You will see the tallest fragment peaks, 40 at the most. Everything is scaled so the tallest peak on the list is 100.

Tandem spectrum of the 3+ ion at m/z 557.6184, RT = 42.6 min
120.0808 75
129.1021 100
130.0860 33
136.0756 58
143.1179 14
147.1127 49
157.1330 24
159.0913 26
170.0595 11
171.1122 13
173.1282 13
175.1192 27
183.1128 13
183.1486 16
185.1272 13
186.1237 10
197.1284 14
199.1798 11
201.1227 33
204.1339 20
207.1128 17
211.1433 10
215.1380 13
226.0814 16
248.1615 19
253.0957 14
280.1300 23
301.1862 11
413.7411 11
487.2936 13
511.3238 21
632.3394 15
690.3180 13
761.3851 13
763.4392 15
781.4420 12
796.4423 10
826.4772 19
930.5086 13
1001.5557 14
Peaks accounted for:
147.1127	y1 +K
204.1339	y2 +G
763.4392	y7
129.1021	y1-H2O
130.0860	y1-NH3
186.1237	y2-H2O
632.3394	y6-H2O
226.0814	b2-H2O
Candidates, best first: {"ENVEDAHILVM(ox)SLGK": "low, 60%"}

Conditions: Source species: Arabidopsis thaliana. The study examines how Rubisco large subunit (RbcL) in Arabidopsis is processed at its N-terminus by chloroplast aminopeptidases (MetAP1C, AMPP2) and the acetyltransferase GNAT7. It asks how disrupting this pathway affects Rubisco assembly, stimulation and stability. This dataset is a quantitative proteome analysis related to AMPP2. Digestion enzyme: trypsin. Instrument and fragmentation method: Orbitrap Exploris 480, HCD.